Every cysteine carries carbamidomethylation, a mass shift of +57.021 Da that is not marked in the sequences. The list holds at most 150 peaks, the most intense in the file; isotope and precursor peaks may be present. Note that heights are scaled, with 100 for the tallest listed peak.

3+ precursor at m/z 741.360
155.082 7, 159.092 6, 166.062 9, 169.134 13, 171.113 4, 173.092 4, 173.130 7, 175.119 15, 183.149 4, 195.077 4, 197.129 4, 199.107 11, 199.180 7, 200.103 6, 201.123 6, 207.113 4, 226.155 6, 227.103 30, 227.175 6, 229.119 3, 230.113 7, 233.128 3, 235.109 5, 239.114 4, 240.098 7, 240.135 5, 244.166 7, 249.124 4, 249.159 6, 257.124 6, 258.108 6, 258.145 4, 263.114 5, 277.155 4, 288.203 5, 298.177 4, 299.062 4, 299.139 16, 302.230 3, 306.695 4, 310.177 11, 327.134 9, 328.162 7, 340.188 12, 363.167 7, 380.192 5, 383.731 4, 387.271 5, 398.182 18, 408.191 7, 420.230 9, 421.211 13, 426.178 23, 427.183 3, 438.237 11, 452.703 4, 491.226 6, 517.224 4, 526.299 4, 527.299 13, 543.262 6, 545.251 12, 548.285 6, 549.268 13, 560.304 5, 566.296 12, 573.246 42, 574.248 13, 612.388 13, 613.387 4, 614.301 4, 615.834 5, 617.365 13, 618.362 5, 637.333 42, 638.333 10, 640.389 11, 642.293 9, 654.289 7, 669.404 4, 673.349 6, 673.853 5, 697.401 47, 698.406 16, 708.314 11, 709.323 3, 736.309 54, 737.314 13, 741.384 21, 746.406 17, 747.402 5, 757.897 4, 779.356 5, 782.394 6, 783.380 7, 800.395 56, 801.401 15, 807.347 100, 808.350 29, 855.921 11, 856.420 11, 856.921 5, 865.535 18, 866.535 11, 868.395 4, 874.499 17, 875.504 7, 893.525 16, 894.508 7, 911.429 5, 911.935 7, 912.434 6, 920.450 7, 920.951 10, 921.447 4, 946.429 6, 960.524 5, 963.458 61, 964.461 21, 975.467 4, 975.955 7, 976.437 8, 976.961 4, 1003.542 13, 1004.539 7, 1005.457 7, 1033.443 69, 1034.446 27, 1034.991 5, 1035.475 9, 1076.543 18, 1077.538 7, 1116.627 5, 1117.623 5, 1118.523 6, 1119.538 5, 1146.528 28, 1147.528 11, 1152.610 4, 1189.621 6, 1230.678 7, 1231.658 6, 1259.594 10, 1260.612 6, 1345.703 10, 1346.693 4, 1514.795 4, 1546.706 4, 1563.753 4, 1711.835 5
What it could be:
#1 (+27.99)-HPYFYAPELLYYAQQYK: high
PTMs: formylation on the N-terminus
Formula: C110H144N22O28
Monoisotopic mass: 2221.0520 Da
Intensity explained: 58%
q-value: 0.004
Precursor neutral mass: 2221.058 Da
Order not shown by the fragments: Y16-K17
Matched peaks:
  310.177 y2
  438.237 y3
  566.296 y4
  637.333 y5
  800.395 y6
  963.458 y7
  1076.543 y8
  1189.621 y9
  166.062 b1
  263.114 b2
  426.178 b3
  573.246 b4
  736.309 b5
  807.347 b6
  452.703 b7²⁺
  1033.443 b8
  517.224 b8²⁺
  1146.528 b9
  421.211 y3-NH3
  548.285 y4-H2O
  549.268 y4-NH3
  946.429 y7-NH3
  398.182 a3
  545.251 a4
  708.314 a5
  779.356 a6
  199.107 internal-PE-CO
  199.180 internal-LL-CO
  200.103 internal-AQ
  207.113 internal-YA-CO
  227.103 internal-PE
  227.175 internal-LL
  235.109 internal-YA
  249.159 internal-LY-CO
  257.124 internal-QQ
  277.155 internal-LY
  299.139 internal-YY-CO
  327.134 internal-YY
  328.162 internal-AQQ
  340.188 internal-PEL
  363.167 internal-YAQ
  408.191 internal-PYF
  491.226 internal-YAQQ
  642.293 internal-PYFYA
  427.183 b3 13C
  574.248 b4 13C
  638.333 y5 13C
  709.323 a5 13C
  737.314 b5 13C
  801.401 y6 13C
  808.350 b6 13C
  964.461 y7 13C
  1034.446 b8 13C
  1077.538 y8 13C
  1147.528 b9 13C

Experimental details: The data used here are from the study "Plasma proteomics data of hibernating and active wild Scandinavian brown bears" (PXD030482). The sample under study is from Ursus arctos arctos. EDTA plasma denatured with deoxycholate, reduced, alkylated, 50K MWCO filtration, permeate trypsin digested, StageTip desalted; nanoLC (C18, 60 min gradient) Q Exactive HF, data-dependent top-20 HCD, positive mode. For digestion, trypsin was used. MS/MS on Q Exactive HF, fragmentation by HCD.